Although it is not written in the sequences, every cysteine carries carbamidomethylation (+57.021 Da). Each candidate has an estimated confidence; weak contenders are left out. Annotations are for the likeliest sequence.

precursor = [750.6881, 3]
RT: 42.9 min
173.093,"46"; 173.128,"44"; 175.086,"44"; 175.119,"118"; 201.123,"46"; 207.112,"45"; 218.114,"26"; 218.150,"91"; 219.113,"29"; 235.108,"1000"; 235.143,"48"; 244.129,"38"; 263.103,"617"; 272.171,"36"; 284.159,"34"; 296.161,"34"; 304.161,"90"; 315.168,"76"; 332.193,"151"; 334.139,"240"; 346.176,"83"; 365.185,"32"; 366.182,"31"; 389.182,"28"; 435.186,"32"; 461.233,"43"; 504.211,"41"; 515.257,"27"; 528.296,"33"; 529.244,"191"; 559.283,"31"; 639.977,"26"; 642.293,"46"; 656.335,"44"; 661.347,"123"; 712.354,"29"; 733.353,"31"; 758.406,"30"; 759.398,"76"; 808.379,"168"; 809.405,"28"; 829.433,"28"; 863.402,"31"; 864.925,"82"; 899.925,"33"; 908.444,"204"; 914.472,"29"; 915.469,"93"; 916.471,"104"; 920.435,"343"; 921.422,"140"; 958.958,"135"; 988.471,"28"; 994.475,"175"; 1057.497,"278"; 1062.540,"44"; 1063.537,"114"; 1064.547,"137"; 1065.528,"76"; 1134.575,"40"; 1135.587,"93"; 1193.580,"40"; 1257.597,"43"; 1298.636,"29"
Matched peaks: 235.11 (a2) | 263.10 (b2) | 920.44 (y9) | 1057.50 (y10) | 334.14 (b3) | 908.44 (y17(2+)) | 529.24 (y10(2+)) | 994.48 (y19(2+)) | 808.38 (y15(2+)) | 332.19 (y3) | 958.96 (y18(2+)) | 661.35 (y6) | 218.15 (y2) | 864.93 (y16(2+)) | 315.17 (y3-NH3) | 201.12 (y2-NH3) | 173.09 (AT internal) | 461.23 (y4) | 1257.60 (y12) | 504.21 (b5-H2O) | 1193.58 (b11) | 244.13 (DK internal) | 899.93 (y17-NH3(2+)) | 435.19 (b4) | 863.40 (y8) | 219.11 (FA internal)
Plausible peptides:
* DFATSIDKN(+0.98)TVHGSDSLENAK (confidence 90%)
Calculated mass: 2249.0448 Da
Precursor error: -1.0 ppm
Matched intensity: 68%
Backbone bonds with an ion: 13 of 20
Protein: Nucleoside diphosphate kinase (ndk, Q1D6I7)
Position in protein: 106-126
Protein's organism: Myxococcus xanthus

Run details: Species sampled: Myxococcus xanthus DK 1622. Conditions of this sample: strain: DK1622 derivative. The protease here was trypsin. Instrument of acquisition: Q Exactive.